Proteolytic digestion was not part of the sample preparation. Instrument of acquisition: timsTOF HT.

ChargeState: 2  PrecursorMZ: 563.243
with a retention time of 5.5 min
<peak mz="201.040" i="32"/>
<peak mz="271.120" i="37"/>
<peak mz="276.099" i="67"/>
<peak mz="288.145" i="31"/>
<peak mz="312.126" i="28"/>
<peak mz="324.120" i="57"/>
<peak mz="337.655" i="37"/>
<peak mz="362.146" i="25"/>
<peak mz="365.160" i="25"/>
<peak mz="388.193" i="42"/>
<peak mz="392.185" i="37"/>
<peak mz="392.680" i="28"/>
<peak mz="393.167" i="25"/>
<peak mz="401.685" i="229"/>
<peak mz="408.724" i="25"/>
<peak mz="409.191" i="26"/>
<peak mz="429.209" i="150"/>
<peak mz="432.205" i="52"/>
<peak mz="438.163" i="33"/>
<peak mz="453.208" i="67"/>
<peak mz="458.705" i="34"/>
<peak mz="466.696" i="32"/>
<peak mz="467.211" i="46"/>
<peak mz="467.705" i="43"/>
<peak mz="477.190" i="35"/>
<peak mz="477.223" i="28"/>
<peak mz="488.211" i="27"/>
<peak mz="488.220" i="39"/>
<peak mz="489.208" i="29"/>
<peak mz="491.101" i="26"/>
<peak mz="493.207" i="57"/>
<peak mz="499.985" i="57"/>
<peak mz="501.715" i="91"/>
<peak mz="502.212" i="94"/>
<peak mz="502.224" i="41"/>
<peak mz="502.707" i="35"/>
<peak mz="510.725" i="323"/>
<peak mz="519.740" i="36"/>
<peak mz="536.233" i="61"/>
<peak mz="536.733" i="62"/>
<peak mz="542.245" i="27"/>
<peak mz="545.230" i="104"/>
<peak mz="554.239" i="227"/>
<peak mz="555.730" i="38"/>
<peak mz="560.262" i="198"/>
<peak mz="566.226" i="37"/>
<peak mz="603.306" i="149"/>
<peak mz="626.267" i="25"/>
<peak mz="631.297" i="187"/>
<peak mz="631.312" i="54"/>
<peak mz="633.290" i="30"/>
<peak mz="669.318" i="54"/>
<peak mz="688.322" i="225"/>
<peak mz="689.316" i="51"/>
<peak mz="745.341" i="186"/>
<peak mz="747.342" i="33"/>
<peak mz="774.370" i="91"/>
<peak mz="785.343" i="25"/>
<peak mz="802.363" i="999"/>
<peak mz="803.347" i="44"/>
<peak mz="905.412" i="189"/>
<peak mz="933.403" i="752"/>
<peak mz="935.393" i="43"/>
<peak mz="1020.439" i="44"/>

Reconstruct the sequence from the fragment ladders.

Precursor: m/z 563.243; charge: 2+; neutral mass: 1124.471 Da.

The y series is read from the C-terminus and starts from water plus a proton (19.018):
y(n) 324.120: +305.102 = a gap (residues unknown)
y(n) 438.163: +114.043 = a gap consistent with N, or G + G
y(n) 566.226: +128.063 = perhaps Q, or A + G (order unknown)
Whole peptide (MH+) minus the last y ion: 559.25 = a gap (residues unknown)

b ions in order from the N-terminus, measured from a proton (1.007):
b2 288.145: +287.138 = perhaps M + R, or T + W (order unknown)
b4 432.205: +144.060 = perhaps G + S (order unknown)
b5 560.262: +128.057 = Q
b6 631.297: +71.035 = A
b7 688.322: +57.025 = G
b8 745.341: +57.019 = G
b9 802.363: +57.022 = G
b10 933.403: +131.040 = M
b11 1020.439: +87.036 = S
Going from the last b ion to the whole peptide (MH+ minus water): 87.03 = S

Sequence with mass gaps: (287.138 Da)(144.060 Da)QAGGGMSS.

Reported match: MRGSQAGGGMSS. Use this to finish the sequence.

MR weighs 287.142, for the gap of 287.138.
GS weighs 144.053, for the gap of 144.060.
The peptide's calculated mass is 1124.470 Da.

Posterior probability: 99%
Peak identities: 324.120 [y3] | 438.163 [y5] | 566.226 [y7] | 288.145 [b2] | 432.205 [b4] | 560.262 [b5] | 631.297 [b6] | 688.322 [b7] | 745.341 [b8] | 802.363 [b9] | 401.685 [b9 2+] | 933.403 [b10] | 467.211 [b10 2+] | 1020.439 [b11] | 510.725 [b11 2+] | 489.208 [y11-NH3 2+] | 271.120 [b2-NH3] | 542.245 [b5-H2O] | 785.343 [b9-NH3] | 392.680 [b9-H2O 2+] | 393.167 [b9-NH3 2+] | 501.715 [b11-H2O 2+] | 502.212 [b11-NH3 2+] | 603.306 [a6] | 774.370 [a9] | 905.412 [a10] | 554.239 [p-H2O 2+]